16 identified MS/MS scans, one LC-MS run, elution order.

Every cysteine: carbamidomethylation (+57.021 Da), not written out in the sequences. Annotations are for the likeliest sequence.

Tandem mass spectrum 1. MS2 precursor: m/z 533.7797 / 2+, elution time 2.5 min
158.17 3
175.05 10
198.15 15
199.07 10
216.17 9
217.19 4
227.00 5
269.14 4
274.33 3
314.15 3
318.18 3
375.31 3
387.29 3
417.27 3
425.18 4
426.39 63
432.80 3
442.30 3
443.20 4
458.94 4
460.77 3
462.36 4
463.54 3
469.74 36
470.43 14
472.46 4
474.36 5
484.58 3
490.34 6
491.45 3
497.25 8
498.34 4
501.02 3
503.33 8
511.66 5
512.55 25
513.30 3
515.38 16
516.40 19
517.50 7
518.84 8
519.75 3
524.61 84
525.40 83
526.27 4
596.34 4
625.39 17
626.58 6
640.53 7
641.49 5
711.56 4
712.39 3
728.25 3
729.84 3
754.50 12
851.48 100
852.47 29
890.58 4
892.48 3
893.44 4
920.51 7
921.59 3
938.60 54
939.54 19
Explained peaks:
158.17 → y1-NH3
175.05 → y1
198.15 → b2-H2O
216.17 → b2
274.33 → y2
375.31 → y3
425.18 → b4-NH3
426.39 → y7(2+)
442.30 → b4
462.36 → y4
469.74 → y8(2+)
524.61 → p-H2O(2+)
625.39 → y5
626.58 → y5 13C
754.50 → y6
851.48 → y7
852.47 → y7 13C
892.48 → b8
920.51 → y8-H2O
921.59 → y8-H2O 13C
938.60 → y8
939.54 → y8 13C
Potential peptides:
* KSPEYSTVR: 0.99
Measured neutral mass: 1065.545 Da

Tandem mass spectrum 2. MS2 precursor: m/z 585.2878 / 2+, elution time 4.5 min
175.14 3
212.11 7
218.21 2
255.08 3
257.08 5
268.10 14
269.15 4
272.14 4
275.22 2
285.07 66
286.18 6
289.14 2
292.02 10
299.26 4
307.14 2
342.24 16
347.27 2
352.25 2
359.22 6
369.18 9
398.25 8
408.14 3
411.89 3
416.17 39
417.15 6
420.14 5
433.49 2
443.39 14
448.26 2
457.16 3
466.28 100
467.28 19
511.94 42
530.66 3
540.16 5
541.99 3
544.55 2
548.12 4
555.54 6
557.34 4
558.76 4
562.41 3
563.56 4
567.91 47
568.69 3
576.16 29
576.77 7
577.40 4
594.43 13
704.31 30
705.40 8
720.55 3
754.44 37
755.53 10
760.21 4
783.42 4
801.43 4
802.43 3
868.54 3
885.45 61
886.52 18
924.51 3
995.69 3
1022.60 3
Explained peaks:
175.14 → y1
255.08 → y2-NH3
257.08 → a2
268.10 → b2-NH3
272.14 → y2
285.07 → b2
352.25 → y3-NH3
369.18 → y3
398.25 → b3-H2O
416.17 → b3
417.15 → b3 13C
443.39 → y7(2+)
448.26 → y4-H2O
466.28 → y4
467.28 → y4 13C
511.94 → y8(2+)
576.16 → b4
594.43 → y5
704.31 → b5
705.40 → b5 13C
754.44 → y6
755.53 → y6 13C
783.42 → b6-H2O
801.43 → b6
885.45 → y7
886.52 → y7 13C
1022.60 → y8
Potential peptides:
* FHMCKPPPR: 0.99
Measured neutral mass: 1168.561 Da

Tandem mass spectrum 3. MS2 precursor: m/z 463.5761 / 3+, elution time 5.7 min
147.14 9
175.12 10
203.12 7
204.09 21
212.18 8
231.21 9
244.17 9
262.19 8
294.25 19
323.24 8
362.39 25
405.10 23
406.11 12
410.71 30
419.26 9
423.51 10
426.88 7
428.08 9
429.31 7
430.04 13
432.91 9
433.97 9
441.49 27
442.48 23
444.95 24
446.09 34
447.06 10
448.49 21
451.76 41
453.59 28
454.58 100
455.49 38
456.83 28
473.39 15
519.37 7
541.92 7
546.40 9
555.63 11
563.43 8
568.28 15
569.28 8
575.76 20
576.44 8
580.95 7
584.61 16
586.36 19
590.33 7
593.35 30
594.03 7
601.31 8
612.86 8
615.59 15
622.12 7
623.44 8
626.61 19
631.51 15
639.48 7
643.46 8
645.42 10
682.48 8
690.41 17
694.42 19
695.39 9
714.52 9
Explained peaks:
147.14 → y1
204.09 → y2
212.18 → b4(2+)
231.21 → y4(2+) or y6(3+)
519.37 → y9(2+)
568.28 → b5-H2O
569.28 → b5-H2O 13C
575.76 → y10(2+)
576.44 → y5
586.36 → b5
593.35 → b10(2+)
622.12 → b11(2+)
626.61 → y11(2+)
690.41 → y6
Potential peptides:
* HTLAYINDKEGK: 0.99
Measured neutral mass: 1387.706 Da

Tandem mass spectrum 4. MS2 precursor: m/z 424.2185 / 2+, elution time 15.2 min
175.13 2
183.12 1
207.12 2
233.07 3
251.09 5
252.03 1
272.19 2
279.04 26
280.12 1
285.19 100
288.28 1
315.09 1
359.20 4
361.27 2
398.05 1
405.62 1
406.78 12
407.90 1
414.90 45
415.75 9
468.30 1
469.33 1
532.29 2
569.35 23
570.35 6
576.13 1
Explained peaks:
175.13 → y1
251.09 → a2
272.19 → y2
279.04 → b2
285.19 → y5(2+)
359.20 → y3
414.90 → p-H2O(2+)
569.35 → y5
570.35 → y5 13C
Potential peptides:
* YDPLSPR: 0.99
Measured neutral mass: 846.422 Da

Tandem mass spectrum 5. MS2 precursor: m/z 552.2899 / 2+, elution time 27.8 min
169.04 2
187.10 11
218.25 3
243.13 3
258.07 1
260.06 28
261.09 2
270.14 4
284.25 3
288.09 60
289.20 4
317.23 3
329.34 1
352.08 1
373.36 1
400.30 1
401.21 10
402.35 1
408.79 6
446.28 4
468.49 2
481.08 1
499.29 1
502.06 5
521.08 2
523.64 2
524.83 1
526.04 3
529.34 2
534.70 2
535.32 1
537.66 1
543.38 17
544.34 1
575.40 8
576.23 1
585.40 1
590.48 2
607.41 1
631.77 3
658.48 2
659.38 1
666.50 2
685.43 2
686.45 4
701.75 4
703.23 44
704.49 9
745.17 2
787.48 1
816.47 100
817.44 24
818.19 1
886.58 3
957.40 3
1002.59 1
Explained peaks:
218.25 → y2
260.06 → a2
270.14 → b2-H2O
288.09 → b2
317.23 → y3
401.21 → b3
402.35 → b3 13C
408.79 → y7(2+)
446.28 → y4
502.06 → y8(2+)
529.34 → b4
543.38 → p-H2O(2+)
575.40 → y5
576.23 → y5 13C
658.48 → b5
659.38 → b5 13C
685.43 → y6-H2O
686.45 → y6-NH3
703.23 → y6
816.47 → y7
817.44 → y7 13C
886.58 → b7
957.40 → b8
Potential peptides:
* TWLQEEVAK: 0.99
Measured neutral mass: 1102.565 Da

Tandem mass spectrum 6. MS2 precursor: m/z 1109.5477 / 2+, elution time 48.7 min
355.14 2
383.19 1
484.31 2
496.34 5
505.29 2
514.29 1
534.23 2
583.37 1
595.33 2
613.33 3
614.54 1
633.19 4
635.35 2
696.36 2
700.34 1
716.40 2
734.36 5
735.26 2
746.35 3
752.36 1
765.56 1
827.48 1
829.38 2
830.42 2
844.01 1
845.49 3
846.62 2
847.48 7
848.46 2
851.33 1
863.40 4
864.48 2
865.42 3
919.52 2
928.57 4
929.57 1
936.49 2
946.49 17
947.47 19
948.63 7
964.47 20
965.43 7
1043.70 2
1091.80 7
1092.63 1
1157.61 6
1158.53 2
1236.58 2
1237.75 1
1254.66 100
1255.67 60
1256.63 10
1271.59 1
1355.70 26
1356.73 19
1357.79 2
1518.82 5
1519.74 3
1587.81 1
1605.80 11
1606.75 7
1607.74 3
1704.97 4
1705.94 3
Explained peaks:
383.19 → b4-H2O
496.34 → b5-H2O
505.29 → y5
514.29 → b5
595.33 → b6-H2O
613.33 → b6
700.34 → b7
845.49 → b8-H2O
846.62 → b8-H2O 13C
863.40 → b8
864.48 → b8 13C
946.49 → b9-H2O
947.47 → y9
948.63 → y9 13C
964.47 → b9
965.43 → b9 13C
1157.61 → y11
1254.66 → y12
1255.67 → y12 13C
1355.70 → y13
1356.73 → y13 13C
1518.82 → y14
1519.74 → y14 13C
1587.81 → y15-H2O
1605.80 → y15
1606.75 → y15 13C
1704.97 → y16
1705.94 → y16 13C
Potential peptides:
* EGDVIVSYTPPLPTEDAGTTR: 0.90
Measured neutral mass: 2217.081 Da

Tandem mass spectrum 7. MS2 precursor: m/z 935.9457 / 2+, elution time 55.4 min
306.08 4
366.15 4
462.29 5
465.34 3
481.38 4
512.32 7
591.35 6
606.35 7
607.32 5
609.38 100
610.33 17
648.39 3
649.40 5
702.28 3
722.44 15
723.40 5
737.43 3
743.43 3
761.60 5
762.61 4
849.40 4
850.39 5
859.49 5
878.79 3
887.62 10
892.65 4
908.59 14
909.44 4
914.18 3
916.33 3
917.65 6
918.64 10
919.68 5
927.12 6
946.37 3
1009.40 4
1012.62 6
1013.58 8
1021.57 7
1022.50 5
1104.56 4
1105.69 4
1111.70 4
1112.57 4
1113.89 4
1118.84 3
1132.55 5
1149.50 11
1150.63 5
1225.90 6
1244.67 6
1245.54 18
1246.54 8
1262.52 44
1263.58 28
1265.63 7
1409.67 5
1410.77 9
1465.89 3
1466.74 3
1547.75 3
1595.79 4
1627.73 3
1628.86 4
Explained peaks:
512.32 → y5
591.35 → y6-H2O
609.38 → y6
610.33 → y6 13C
702.28 → b6-NH3
722.44 → y7
723.40 → y7 13C
850.39 → b7
908.59 → y8
909.44 → y8 13C
927.12 → p-H2O(2+)
946.37 → b8-NH3
1021.57 → y9
1022.50 → y9 13C
1132.55 → b9-NH3
1149.50 → b9
1150.63 → b9 13C
1244.67 → b10-H2O
1245.54 → b10-NH3
1246.54 → b10-NH3 13C
1262.52 → b10
1263.58 → b10 13C
1265.63 → y11-H2O
Potential peptides:
* NEETNMMLWIPPGNPK: 0.90
Measured neutral mass: 1869.877 Da

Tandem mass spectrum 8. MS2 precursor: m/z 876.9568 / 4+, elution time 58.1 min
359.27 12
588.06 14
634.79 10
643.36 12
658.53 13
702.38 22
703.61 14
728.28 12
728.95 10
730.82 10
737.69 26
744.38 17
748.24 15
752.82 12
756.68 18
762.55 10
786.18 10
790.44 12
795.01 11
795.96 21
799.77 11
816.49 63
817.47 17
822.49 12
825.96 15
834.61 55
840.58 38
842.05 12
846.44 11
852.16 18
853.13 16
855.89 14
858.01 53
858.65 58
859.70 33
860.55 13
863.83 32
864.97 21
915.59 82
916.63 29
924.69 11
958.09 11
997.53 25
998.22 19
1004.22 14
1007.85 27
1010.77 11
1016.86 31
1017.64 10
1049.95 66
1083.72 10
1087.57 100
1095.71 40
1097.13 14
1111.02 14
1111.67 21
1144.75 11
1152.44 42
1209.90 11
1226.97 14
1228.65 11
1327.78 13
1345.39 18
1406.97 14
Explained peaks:
359.27 → y3
643.36 → b12(2+)
658.53 → y12(2+)
702.38 → y6
737.69 → b14(2+)
756.68 → y14(2+)
816.49 → y7
817.47 → y7 13C
840.58 → b24(3+)
915.59 → y8
916.63 → y8 13C
924.69 → b18-H2O(2+)
997.53 → b19(2+) or a10
1016.86 → y19(2+) or b29(3+)
1087.57 → y10
1095.71 → b21(2+)
1111.02 → y21(2+) or b32(3+)
1152.44 → b22(2+)
1209.90 → b23(2+)
1345.39 → b26(2+)
Potential peptides:
* LRAPNVSSLSEMSTGTSFKPVIDTAVNDEVIAR: 0.90
Measured neutral mass: 3503.798 Da

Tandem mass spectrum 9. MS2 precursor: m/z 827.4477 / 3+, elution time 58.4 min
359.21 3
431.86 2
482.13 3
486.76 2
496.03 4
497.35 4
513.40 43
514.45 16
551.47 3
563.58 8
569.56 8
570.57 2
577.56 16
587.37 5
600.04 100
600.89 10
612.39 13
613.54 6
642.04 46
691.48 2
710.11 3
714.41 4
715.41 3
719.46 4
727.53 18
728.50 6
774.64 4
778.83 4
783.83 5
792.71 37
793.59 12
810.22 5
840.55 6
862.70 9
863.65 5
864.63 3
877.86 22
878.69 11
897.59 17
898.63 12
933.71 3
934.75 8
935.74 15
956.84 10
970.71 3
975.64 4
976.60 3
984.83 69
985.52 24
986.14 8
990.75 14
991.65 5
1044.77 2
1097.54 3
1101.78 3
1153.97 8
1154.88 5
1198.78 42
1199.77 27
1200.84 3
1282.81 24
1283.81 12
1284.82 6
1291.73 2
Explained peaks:
431.86 → b8(2+)
496.03 → b10(2+)
513.40 → y4
514.45 → y4 13C
569.56 → b5
570.57 → b5 13C
577.56 → b11(2+)
600.04 → y11(2+)
612.39 → y5
613.54 → y5 13C
642.04 → b12(2+)
727.53 → y6
728.50 → y6 13C
774.64 → y14(2+)
792.71 → b15(2+)
810.22 → y15(2+)
840.55 → y7
862.70 → b8
863.65 → b8 13C
877.86 → b17(2+)
897.59 → y8
898.63 → y8 13C
933.71 → b9
956.84 → y18(2+)
975.64 → b19-H2O(2+)
984.83 → b19(2+)
990.75 → b10
991.65 → b10 13C
1044.77 → y9
1101.78 → y10
1153.97 → b22(2+) or y22-H2O(2+)
1198.78 → y11
1199.77 → y11 13C
1282.81 → b12
1283.81 → b12 13C
Potential peptides:
* RPTLTPPVAGYEPGFGLDVPQLR: 0.99
Measured neutral mass: 2479.321 Da

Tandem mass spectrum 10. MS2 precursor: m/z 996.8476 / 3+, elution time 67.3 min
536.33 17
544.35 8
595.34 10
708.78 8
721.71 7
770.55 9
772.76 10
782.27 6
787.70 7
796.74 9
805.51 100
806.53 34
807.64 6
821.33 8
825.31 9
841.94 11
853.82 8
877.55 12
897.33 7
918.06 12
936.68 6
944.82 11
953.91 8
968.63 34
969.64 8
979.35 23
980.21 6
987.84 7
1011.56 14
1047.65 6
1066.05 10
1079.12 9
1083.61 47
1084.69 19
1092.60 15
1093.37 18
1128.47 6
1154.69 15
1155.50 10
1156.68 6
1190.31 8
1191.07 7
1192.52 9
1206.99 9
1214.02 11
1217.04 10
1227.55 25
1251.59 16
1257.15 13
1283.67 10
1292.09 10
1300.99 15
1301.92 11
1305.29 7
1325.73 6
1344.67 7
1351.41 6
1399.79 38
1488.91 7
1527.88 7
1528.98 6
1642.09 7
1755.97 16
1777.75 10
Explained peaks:
536.33 → y4
770.55 → b7
805.51 → y7
806.53 → y7 13C
853.82 → b16(2+)
918.06 → b17(2+)
936.68 → a9
944.82 → b18-H2O(2+)
968.63 → y8
969.64 → y8 13C
1083.61 → y9
1084.69 → y9 13C
1092.60 → b20(2+)
1154.69 → y10
1155.50 → y10 13C
1227.55 → b23(2+)
1283.67 → y11
1300.99 → b24(2+)
Potential peptides:
* LLLSSQKPPALEEALDEADYPTAFVDR: 0.90
Measured neutral mass: 2987.521 Da

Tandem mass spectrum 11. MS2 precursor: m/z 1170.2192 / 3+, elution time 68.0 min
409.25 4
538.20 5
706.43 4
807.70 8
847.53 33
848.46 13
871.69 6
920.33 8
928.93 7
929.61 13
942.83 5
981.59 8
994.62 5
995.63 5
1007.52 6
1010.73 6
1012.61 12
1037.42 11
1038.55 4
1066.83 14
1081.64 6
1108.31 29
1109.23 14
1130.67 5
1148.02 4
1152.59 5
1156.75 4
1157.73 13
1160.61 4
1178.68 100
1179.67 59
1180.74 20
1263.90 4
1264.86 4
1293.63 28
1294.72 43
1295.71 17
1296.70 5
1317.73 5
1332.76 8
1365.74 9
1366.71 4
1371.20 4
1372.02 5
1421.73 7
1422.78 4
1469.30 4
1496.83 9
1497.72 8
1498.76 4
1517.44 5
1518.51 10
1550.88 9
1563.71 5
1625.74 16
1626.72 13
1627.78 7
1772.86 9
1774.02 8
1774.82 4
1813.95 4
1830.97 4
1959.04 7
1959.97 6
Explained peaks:
409.25 → y3
538.20 → y4
847.53 → y7
848.46 → y7 13C
942.83 → y16(2+)
981.59 → b9
994.62 → y8
1012.61 → y27(3+)
1066.83 → y28(3+)
1081.64 → y9
1108.31 → y19(2+)
1156.75 → y20-H2O(2+)
1160.61 → y10-H2O
1178.68 → y10
1293.63 → y11
1294.72 → b12
1295.71 → b12 13C
1365.74 → b13
1366.71 → b13 13C
1421.73 → y12
1422.78 → y12 13C
1469.30 → y26(2+)
1496.83 → b14
1497.72 → b14 13C
1550.88 → y13
1625.74 → b15
1626.72 → b15 13C
1772.86 → b16
1774.02 → b16 13C
1959.04 → b18
1959.97 → b18 13C
Potential peptides:
* (pyro)-QAEYPPVGRPTDAMEFGEEKDPSFPLVESFR: 0.99
Measured neutral mass: 3507.636 Da

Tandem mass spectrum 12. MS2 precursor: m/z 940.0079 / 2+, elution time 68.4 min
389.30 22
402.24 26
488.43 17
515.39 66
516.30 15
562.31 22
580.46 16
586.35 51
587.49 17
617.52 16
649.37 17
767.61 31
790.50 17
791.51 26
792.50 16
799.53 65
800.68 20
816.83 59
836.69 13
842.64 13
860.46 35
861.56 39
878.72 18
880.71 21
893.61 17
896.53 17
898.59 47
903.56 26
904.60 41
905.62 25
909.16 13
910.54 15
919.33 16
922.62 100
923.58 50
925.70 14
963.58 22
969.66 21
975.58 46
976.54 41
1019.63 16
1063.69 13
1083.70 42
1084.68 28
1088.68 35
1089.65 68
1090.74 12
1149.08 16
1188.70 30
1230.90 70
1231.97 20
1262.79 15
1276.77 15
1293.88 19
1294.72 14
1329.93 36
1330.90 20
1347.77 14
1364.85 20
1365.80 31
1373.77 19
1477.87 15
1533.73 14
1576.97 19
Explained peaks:
402.24 → y3
515.39 → y4
516.30 → y4 13C
586.35 → y5
587.49 → y5 13C
649.37 → b6
799.53 → y7
800.68 → y7 13C
898.59 → y8
910.54 → b8
963.58 → b9-H2O
969.66 → y9
1083.70 → y10
1084.68 → y10 13C
1230.90 → y11
1231.97 → y11 13C
1276.77 → b12-NH3
1329.93 → y12
1330.90 → y12 13C
1347.77 → b13-NH3
1364.85 → b13
1477.87 → b14
1576.97 → b15
Potential peptides:
* YATDVVFNAVNVALVQR: 0.99
Measured neutral mass: 1878.001 Da

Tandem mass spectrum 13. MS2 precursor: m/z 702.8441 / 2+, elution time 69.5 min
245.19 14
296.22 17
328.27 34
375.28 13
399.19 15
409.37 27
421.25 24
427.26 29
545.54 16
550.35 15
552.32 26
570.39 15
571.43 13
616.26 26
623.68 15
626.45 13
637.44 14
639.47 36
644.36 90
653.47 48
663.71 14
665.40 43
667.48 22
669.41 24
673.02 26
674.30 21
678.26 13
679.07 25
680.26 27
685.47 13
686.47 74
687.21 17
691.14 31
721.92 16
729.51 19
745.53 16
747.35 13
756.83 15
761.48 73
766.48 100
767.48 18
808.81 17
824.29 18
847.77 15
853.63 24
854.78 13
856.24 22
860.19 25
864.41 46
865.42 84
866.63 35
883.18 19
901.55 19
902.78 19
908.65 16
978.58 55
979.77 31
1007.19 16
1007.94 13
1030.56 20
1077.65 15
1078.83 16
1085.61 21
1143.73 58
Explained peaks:
375.28 → y3
545.54 → b6
626.45 → b7-H2O
644.36 → b7
761.48 → y7
901.55 → b10
1030.56 → b11
1085.61 → y11
1143.73 → b12
Potential peptides:
* GVYGPAVDAAELWG: 0.90
Measured neutral mass: 1403.674 Da

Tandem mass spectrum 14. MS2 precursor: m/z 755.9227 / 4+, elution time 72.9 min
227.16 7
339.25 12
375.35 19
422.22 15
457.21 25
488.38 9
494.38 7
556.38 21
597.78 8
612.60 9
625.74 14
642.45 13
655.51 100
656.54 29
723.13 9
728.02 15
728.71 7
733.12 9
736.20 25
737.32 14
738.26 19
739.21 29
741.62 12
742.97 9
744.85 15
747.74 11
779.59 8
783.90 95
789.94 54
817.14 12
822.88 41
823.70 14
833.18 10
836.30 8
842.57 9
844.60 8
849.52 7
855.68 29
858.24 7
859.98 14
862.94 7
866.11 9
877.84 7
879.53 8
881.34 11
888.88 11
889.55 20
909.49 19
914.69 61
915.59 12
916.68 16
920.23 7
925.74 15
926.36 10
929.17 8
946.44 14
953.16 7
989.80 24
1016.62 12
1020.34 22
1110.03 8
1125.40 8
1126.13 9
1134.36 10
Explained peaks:
339.25 → b3-NH3
457.21 → y4
556.38 → y5 or b5
655.51 → y6
656.54 → y6 13C
736.20 → b14(2+)
822.88 → y23(3+)
855.68 → y8
858.24 → b16(2+)
889.55 → y25(3+)
909.49 → b9-NH3
914.69 → b17(2+)
1134.36 → b21(2+)
Potential peptides:
* LNQAEAEGIFLAGRPFIPLQTVVVPQGR: 0.90
Measured neutral mass: 3019.662 Da

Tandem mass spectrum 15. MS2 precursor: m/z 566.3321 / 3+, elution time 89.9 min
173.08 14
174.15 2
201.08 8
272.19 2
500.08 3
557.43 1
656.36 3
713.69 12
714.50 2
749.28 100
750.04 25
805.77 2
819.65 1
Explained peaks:
173.08 → a2
201.08 → b2
272.19 → b3
500.08 → b5
656.36 → y10(2+)
713.69 → y11(2+)
749.28 → y12(2+)
Potential peptides:
* SLADLQHIWFLLLK: 0.90
Measured neutral mass: 1695.974 Da

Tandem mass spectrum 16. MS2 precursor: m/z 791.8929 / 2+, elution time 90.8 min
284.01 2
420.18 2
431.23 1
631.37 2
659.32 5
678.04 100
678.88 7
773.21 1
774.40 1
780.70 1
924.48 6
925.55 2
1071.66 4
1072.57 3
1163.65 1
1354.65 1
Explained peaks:
420.18 → y3
631.37 → a5
659.32 → b5
678.04 → y10(2+)
924.48 → y7
925.55 → y7 13C
1071.66 → y8
1072.57 → y8 13C
1163.65 → b9
1354.65 → y10
Potential peptides:
* DIPWFMPYLWSK: 0.90
Measured neutral mass: 1581.771 Da

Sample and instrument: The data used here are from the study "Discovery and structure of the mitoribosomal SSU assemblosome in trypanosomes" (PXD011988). The biological material was derived from Trypanosoma brucei brucei TREU927. Affinity-purified small subunit assembly intermediate of the Trypanosoma brucei mitochondrial ribosome was analysed by LC-MS/MS to inventory mitoribosomal proteins and maturation factors. The inventory supported a cryo-EM structure. No comparison groups are designed. Experimental condition: strain: TREU927; material: affinity-purified mitoribosomal small subunit assembly intermediate. The digesting enzyme was trypsin. Measurements were performed with LTQ Orbitrap Elite as the instrument. Low-resolution MS/MS; allow 0.5 m/z on fragment masses.